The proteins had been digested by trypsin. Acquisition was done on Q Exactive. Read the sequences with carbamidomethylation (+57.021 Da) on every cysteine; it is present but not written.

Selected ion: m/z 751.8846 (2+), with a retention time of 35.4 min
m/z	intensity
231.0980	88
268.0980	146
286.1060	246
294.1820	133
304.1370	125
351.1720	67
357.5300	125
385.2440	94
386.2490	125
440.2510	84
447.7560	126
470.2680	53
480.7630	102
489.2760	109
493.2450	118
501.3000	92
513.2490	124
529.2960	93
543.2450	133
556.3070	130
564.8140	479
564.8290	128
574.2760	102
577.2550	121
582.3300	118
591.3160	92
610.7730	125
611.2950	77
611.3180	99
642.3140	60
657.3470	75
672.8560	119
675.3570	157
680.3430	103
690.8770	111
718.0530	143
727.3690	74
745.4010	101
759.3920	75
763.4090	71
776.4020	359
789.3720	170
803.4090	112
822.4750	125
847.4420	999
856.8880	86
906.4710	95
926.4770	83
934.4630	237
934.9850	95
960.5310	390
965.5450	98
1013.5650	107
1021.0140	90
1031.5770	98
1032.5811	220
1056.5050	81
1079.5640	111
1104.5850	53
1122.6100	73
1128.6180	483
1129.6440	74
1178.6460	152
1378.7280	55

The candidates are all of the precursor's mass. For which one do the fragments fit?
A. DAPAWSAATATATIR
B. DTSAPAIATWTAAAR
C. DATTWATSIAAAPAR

B
How many b and y ions match? 0 for A, 11 for B and 0 for C.

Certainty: confident
Ions assigned: {"847.4420": "y8", "1128.6180": "y11", "564.8140": "y11 2+", "960.5310": "y9", "776.4020": "y7", "286.1060": "b3-H2O", "675.3570": "y6", "543.2450": "b6", "556.3070": "y11-NH3 2+", "489.2760": "y5", "1013.5650": "y10-H2O", "480.7630": "y9 2+", "1031.5770": "y10", "591.3160": "y12-H2O 2+", "657.3470": "y6-H2O", "759.3920": "y7-NH3", "727.3690": "b8"}